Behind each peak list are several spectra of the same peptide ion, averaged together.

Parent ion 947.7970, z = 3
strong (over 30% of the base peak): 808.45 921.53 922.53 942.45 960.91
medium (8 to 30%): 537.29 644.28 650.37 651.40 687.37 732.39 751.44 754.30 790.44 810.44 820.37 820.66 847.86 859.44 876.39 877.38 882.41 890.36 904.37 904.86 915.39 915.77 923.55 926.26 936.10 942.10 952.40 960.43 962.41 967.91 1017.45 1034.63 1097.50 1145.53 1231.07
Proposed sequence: AVGESVAHPEM(+15.99)YYENNLIGTINLYK (90%)
Modifications: oxidation on M11
Molecular formula: C127H193N31O41S
Labelled peaks:
537.29: y4
644.28: b12++
650.37: y5
687.37: y12-H2O++
790.44: y7-H2O
808.45: y7
859.44: y14++
904.37: b16++
904.86: b16++ iso1
921.53: y8
942.10: precursor-NH3+++
952.40: b17-NH3++
960.91: b17++
1017.45: b18++
1034.63: y9

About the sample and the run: The material is from Zea mays. The experiment used CID for fragmentation.